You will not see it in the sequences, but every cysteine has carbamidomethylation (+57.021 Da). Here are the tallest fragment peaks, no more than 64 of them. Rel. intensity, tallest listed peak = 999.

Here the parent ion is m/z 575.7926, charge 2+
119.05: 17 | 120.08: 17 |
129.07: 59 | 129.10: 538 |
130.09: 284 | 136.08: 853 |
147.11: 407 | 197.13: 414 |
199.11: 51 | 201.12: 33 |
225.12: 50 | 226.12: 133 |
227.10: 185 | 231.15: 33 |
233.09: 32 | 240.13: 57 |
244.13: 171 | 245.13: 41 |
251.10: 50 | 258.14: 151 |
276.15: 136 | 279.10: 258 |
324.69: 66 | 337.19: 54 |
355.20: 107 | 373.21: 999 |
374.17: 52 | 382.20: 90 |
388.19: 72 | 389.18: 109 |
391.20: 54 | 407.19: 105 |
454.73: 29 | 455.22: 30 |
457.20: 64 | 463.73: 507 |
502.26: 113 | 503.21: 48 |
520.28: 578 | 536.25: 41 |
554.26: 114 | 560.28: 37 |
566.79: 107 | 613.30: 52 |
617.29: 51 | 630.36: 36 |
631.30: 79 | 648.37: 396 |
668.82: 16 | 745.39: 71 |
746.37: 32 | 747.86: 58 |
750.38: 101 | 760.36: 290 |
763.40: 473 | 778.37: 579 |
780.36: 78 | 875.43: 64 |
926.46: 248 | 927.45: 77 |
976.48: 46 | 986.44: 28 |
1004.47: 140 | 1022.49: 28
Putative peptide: (-17.03)-QIYDKFPEK (confidence 99%)
Modifications: cyclisation to pyroglutamate on the N-terminus
Molecular formula: C55H79N11O16
Theoretical neutral mass: 1149.5706 Da
Precursor error: +0.0 ppm
Intensity explained: 89%
Cleavages seen: 7 of 8
Precursor neutral mass: 1149.571 Da
Residues whose order the peaks leave open: Q1-I2
Marked peaks: 120.08 [imm(F)], 129.10 [y1-H2O], 130.09 [y1-NH3], 136.08 [imm(Y)], 147.11 [y1], 197.13 [a2], 199.11 [int. PE-CO], 225.12 [b2], 227.10 [int. PE], 244.13 [int. DK], 245.13 [int. FP], 251.10 [int. YD-CO], 258.14 [y2-H2O], 276.15 [y2], 279.10 [int. YD], 324.69 [y5^2+], 355.20 [y3-H2O], 373.21 [y3], 374.17 [int. FPE], 382.20 [y6^2+], 388.19 [b3], 391.20 [int. DKF], 407.19 [int. YDK], 454.73 [y7-H2O^2+], 455.22 [y7-NH3^2+], 463.73 [y7^2+], 502.26 [y4-H2O], 503.21 [b4], 520.28 [y4], 554.26 [int. YDKF], 566.79 [precursor-H2O^2+], 613.30 [b5-H2O], 630.36 [y5-H2O], 648.37 [y5], 745.39 [y6-H2O], 746.37 [y6-NH3], 750.38 [a6], 760.36 [b6-H2O], 763.40 [y6], 778.37 [b6], 875.43 [b7], 926.46 [y7], 1004.47 [b8]

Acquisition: Sample from Homo sapiens. For digestion, trypsin was used. Precursor fragmentation: HCD.